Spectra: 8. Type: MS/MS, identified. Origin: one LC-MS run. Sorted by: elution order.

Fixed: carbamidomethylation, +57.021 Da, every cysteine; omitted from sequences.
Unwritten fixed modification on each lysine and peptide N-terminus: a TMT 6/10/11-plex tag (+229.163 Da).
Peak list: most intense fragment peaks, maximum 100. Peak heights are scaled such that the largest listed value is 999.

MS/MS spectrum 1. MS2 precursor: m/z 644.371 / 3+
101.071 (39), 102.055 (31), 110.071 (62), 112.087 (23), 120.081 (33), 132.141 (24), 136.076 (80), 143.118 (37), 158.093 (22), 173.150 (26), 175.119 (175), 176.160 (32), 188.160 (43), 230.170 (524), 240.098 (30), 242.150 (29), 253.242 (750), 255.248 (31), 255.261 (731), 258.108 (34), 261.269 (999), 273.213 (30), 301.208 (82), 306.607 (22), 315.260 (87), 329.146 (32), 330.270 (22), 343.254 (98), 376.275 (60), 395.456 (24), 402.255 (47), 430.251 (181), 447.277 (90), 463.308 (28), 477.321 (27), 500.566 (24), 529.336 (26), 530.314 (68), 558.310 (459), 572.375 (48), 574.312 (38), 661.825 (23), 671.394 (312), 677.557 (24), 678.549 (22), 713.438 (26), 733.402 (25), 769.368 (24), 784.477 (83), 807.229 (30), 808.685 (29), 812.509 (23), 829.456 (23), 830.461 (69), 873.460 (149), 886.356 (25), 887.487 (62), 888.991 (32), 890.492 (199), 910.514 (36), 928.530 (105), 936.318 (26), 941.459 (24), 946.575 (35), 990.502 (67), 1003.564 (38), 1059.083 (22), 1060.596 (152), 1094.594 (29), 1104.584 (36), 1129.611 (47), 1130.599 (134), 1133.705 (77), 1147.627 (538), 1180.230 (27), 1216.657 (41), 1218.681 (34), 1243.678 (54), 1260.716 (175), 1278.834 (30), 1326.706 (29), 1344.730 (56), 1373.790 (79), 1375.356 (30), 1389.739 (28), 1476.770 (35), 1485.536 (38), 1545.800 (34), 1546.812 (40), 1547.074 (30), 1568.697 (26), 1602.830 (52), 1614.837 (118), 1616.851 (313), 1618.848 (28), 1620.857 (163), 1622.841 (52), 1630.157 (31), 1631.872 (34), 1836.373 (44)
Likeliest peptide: AEQLISGLGGEKDR, probability 99%
Fragment matches: 175.119 -> y1, 890.492 -> y6, 1060.596 -> y8, 1147.627 -> y9, 574.312 -> y9++, 1260.716 -> y10, 1373.790 -> y11, 301.208 -> b1, 430.251 -> b2, 558.310 -> b3, 671.394 -> b4, 784.477 -> b5, 928.530 -> b7, 158.093 -> y1-NH3, 873.460 -> y6-NH3, 1129.611 -> y9-H2O, 1130.599 -> y9-NH3, 1243.678 -> y10-NH3, 910.514 -> b7-H2O, 273.213 -> a1, 402.255 -> a2, 530.314 -> a3, 101.071 -> immonium Q, 102.055 -> immonium E, 112.087 -> immonium R-NH3, 230.170 -> tag ion

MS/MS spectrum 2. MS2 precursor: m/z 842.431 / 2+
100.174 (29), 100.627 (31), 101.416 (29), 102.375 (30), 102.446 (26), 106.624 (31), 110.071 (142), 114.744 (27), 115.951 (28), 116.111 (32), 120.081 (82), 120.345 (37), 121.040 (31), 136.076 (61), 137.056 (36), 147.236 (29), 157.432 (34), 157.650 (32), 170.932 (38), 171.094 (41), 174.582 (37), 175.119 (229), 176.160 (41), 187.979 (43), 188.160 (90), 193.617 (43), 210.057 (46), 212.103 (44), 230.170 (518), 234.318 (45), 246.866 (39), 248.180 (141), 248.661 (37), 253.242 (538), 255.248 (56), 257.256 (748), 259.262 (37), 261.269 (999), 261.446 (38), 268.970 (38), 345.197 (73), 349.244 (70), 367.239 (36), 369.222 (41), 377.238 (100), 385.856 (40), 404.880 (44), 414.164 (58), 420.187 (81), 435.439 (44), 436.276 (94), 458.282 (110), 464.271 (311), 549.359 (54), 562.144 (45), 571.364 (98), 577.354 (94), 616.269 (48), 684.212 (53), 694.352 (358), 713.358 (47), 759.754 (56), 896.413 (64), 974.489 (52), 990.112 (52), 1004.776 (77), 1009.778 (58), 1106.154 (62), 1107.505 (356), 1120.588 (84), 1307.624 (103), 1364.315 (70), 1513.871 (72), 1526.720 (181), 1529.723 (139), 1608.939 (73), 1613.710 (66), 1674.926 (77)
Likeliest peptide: FSLPNSDGTVFDR, probability 98%
Fragment matches: 175.119 -> y1, 694.352 -> y6, 896.413 -> y8, 1107.505 -> y10, 1307.624 -> y12, 377.238 -> b1, 464.271 -> b2, 577.354 -> b3, 420.187 -> y3-NH3, 349.244 -> a1, 436.276 -> a2, 549.359 -> a3, 414.164 -> int PNSD, 120.081 -> immonium F, 230.170 -> tag ion

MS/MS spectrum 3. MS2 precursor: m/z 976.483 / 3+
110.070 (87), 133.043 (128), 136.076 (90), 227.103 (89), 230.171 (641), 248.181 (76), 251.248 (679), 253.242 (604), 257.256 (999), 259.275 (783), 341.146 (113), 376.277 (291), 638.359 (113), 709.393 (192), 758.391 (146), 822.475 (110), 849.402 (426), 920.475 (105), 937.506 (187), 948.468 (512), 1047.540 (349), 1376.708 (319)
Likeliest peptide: SSPSTCVVSSGCLPENVDLAMMK, probability 90%
Fragment matches: 376.277 -> y1, 638.359 -> y3, 709.393 -> y4, 822.475 -> y5, 937.506 -> y6, 1376.708 -> y10, 849.402 -> b6, 948.468 -> b7, 1047.540 -> b8, 920.475 -> y6-NH3, 341.146 -> int PEN, 133.043 -> immonium C(cam), 230.171 -> tag ion

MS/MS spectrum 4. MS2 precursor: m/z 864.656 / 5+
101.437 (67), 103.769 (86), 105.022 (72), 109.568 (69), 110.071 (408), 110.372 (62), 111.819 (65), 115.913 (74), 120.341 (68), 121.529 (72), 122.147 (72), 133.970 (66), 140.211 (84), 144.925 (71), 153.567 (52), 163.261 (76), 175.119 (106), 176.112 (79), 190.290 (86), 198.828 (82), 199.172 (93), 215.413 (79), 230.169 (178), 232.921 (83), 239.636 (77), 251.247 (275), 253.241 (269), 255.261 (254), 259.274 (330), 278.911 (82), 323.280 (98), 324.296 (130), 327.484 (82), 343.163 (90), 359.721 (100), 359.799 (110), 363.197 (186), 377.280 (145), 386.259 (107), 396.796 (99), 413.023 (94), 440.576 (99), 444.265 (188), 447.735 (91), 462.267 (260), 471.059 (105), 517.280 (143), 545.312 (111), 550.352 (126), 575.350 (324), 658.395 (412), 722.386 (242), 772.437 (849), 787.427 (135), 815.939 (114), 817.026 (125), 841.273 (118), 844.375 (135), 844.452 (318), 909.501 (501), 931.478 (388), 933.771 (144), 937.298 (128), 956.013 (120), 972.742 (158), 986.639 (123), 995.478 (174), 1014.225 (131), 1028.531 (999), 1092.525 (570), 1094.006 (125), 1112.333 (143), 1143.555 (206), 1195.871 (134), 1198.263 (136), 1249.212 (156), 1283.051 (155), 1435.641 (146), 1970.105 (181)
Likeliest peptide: VDTINHPKPDFGDISKLDFGDIDPSGEM[Oxidation]IVSTR, probability 90%
Fragment matches: 175.119 -> y1, 363.197 -> y3, 462.267 -> y4, 575.350 -> y5, 722.386 -> y6, 995.478 -> y9, 1092.525 -> y10, 444.265 -> b2, 545.312 -> b3, 658.395 -> b4, 772.437 -> b5, 909.501 -> b6, 787.427 -> y7-CH4SO, 844.452 -> y8-CH4SO, 931.478 -> y9-CH4SO, 1028.531 -> y10-CH4SO, 1143.555 -> y11-CH4SO, 110.071 -> immonium H, 230.169 -> tag ion

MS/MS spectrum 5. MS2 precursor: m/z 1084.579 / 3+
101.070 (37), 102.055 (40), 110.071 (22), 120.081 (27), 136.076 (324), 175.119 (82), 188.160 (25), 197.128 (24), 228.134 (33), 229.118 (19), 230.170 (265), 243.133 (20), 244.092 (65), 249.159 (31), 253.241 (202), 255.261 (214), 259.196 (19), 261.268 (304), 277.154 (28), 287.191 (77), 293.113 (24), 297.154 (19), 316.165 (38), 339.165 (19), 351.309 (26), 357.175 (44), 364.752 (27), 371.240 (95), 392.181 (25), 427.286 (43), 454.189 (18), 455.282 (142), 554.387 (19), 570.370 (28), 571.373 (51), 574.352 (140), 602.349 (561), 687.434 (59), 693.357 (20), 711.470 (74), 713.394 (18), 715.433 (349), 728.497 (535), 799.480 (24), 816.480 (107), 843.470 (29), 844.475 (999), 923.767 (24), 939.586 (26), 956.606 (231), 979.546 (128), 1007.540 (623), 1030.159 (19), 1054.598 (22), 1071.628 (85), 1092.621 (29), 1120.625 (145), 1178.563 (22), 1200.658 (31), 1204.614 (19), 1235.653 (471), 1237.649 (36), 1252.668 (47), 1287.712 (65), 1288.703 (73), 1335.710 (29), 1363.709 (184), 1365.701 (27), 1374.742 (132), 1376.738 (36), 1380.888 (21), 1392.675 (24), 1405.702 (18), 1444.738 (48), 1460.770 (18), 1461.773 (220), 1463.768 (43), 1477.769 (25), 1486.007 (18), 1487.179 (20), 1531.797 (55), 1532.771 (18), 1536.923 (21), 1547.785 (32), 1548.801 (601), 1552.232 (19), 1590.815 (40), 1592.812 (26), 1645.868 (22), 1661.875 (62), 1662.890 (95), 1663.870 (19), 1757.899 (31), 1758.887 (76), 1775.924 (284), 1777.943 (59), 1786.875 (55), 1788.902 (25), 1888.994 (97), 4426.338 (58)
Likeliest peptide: GPAFIEYIDQLNLSSSSEDIDKPVR, probability 99%
Fragment matches: 175.119 -> y1, 371.240 -> y3, 728.497 -> y4, 364.752 -> y4++, 956.606 -> y6, 1071.628 -> y7, 1287.712 -> y9, 1374.742 -> y10, 1461.773 -> y11, 1548.801 -> y12, 1661.875 -> y13, 1775.924 -> y14, 1888.994 -> y15, 1204.614 -> y19++, 287.191 -> b1, 455.282 -> b3, 602.349 -> b4, 715.433 -> b5, 844.475 -> b6, 1007.540 -> b7, 1120.625 -> b8, 1235.653 -> b9, 1363.709 -> b10, 1590.815 -> b12, 711.470 -> y4-NH3, 939.586 -> y6-NH3, 1054.598 -> y7-NH3, 1444.738 -> y11-NH3, 1757.899 -> y14-H2O, 1758.887 -> y14-NH3, 259.196 -> a1, 427.286 -> a3, 574.352 -> a4, 687.434 -> a5, 816.480 -> a6, 979.546 -> a7, 1092.621 -> a8, 1335.710 -> a10, 197.128 -> int PV, 228.134 -> int LN, 229.118 -> int ID, 243.133 -> int IE, 244.092 -> int DQ, 249.159 -> int YI-CO, 277.154 -> int YI, 293.113 -> int EY, 316.165 -> int PAF, 357.175 -> int IDQ, 392.181 -> int YID, 554.387 -> int KPV, 101.070 -> immonium Q, 102.055 -> immonium E, 120.081 -> immonium F, 136.076 -> immonium Y, 230.170 -> tag ion, 1662.890 -> y13 13C

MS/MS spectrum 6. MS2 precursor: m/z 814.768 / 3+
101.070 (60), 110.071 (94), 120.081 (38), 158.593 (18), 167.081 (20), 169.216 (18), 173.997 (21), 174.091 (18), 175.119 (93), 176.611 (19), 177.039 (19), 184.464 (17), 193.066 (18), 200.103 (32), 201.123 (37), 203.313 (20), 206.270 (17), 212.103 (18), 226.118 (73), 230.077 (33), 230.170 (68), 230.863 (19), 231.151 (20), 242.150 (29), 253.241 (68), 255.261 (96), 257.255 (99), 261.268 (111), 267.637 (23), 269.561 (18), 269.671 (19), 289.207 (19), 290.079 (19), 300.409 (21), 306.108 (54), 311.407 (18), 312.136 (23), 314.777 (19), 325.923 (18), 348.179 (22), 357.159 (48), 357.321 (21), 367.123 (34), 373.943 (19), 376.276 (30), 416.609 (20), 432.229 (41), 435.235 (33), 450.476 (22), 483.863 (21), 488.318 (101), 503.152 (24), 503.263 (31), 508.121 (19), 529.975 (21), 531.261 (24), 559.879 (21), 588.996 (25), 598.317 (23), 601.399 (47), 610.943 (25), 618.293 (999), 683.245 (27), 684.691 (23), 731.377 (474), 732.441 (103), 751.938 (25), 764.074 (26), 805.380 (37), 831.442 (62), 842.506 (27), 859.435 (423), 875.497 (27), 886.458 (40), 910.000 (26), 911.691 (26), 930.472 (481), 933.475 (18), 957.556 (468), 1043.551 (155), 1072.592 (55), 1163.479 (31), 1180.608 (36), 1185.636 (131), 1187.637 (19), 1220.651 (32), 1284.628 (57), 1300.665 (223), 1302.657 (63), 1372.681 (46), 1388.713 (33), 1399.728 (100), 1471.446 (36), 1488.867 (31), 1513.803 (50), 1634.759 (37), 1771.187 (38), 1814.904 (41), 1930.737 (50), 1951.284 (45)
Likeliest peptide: SDADIQALVDNNPQMISLLR, probability 99%
Fragment matches: 175.119 -> y1, 488.318 -> y4, 601.399 -> y5, 732.441 -> y6, 957.556 -> y8, 1185.636 -> y10, 1300.665 -> y11, 1399.728 -> y12, 432.229 -> b2, 503.263 -> b3, 618.293 -> b4, 731.377 -> b5, 859.435 -> b6, 930.472 -> b7, 1043.551 -> b8, 289.207 -> a1, 831.442 -> a6, 200.103 -> int QA, 201.123 -> int IS, 212.103 -> int NP, 226.118 -> int PQ, 230.077 -> int DN, 242.150 -> int IQ, 357.159 -> int PQM, 101.070 -> immonium Q, 230.170 -> tag ion

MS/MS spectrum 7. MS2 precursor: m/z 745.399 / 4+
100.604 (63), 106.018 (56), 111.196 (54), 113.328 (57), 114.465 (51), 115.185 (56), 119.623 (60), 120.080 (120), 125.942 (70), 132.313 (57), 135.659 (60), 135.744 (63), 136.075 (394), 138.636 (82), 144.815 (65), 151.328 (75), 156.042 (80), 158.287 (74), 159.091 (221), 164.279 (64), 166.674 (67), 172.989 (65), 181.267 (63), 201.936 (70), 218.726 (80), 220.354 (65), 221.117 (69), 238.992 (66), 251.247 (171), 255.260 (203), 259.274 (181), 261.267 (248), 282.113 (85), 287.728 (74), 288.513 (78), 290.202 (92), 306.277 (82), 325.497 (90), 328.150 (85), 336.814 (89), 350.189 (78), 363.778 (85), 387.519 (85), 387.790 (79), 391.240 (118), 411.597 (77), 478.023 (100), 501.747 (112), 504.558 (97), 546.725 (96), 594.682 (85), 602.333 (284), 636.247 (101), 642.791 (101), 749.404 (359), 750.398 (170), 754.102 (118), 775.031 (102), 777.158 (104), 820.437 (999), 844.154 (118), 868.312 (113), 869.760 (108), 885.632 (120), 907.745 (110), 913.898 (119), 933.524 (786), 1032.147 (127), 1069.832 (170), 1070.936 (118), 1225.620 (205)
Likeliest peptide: DIGSFALYEIWDSEENFKK, probability 90%
Fragment matches: 602.333 -> b4, 749.404 -> b5, 820.437 -> b6, 933.524 -> b7, 1225.620 -> b9, 120.080 -> immonium F, 136.075 -> immonium Y, 159.091 -> immonium W

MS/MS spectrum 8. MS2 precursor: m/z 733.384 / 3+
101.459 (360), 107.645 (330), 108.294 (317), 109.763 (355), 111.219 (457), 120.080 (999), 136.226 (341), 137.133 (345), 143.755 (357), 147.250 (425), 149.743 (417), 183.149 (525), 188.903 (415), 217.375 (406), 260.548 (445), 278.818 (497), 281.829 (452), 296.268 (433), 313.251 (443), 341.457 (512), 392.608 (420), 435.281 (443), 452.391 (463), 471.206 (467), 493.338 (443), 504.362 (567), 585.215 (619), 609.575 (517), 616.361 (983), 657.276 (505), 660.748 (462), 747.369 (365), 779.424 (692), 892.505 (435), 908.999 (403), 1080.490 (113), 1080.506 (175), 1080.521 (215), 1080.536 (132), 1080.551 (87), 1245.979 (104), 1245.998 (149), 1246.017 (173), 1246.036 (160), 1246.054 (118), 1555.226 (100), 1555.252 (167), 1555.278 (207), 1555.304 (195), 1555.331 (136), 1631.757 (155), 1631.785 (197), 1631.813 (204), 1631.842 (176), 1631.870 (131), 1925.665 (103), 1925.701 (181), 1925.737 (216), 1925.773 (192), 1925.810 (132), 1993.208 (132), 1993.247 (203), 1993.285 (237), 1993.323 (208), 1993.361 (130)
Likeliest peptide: SWLYLEPIFSSDDIQR, probability 90%
Fragment matches: 1080.536 -> y9, 616.361 -> b3, 779.424 -> b4, 892.505 -> b5, 120.080 -> immonium F

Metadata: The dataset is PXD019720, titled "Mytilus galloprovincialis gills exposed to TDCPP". Species: Mytilus galloprovincialis. Conditions of this sample: run type: fraction series; material: gills; mixed conditions: control, solvent control (acetone) and TDCPP 10 µg/L at 7 and 28 days; extract: high pH reversed-phase peptide fraction; fraction: fraction 5. The sample was digested using trypsin. Data acquired on LTQ Orbitrap Elite.